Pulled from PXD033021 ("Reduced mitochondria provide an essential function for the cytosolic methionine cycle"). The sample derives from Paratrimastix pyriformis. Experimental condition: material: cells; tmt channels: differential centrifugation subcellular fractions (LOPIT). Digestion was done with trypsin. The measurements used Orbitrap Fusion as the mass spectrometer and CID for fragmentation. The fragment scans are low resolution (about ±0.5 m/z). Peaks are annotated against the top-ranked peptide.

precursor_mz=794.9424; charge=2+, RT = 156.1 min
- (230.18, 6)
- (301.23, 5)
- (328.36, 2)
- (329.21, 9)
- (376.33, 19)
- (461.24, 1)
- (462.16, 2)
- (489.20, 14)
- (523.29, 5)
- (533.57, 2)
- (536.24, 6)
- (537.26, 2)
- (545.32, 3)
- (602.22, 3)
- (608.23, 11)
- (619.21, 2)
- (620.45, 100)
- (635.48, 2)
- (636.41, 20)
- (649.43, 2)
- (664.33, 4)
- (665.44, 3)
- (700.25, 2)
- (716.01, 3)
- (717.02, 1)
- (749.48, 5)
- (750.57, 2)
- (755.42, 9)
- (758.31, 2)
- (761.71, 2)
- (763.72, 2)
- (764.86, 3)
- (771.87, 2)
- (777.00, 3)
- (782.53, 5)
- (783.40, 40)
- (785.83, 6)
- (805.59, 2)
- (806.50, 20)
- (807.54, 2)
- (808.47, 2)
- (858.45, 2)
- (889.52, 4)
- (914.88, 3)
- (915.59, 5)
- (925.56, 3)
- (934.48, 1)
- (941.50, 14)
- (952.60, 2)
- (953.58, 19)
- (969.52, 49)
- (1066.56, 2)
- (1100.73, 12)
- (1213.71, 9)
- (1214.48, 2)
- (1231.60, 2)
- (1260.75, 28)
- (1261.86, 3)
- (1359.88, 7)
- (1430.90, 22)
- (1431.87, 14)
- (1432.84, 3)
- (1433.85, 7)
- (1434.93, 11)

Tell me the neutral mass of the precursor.
The calculation (m/z − 1.00728) × 2 returns 1587.870 Da.

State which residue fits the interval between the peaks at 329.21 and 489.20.
They sit 159.99 apart, and that matches cysteine (C) with carbamidomethylation (residue mass 160.03).

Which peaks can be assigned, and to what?
376.33 y1 +K[TMT6plex]
523.29 y2 +F
620.45 y3 +P
806.50 y4 +W
953.58 y5 +F
1100.73 y6 +F
1260.75 y7 +C[Carbamidomethyl]
329.21 b1 +[TMT6plex]-V
489.20 b2 +C[Carbamidomethyl]
636.41 b3 +F
783.40 b4 +F
969.52 b5 +W
1066.56 b6 +P
1213.71 b7 +F
301.23 a1
608.23 a3
755.42 a4
941.50 a5
807.54 y4+i
1261.86 y7+i

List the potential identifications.
[TMT6plex]-VC[Carbamidomethyl]FFWPFK[TMT6plex], probability 0.99

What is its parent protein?
Membrane protein (PAPYR_5999, A0ABQ8ULF5), residues 195 to 202.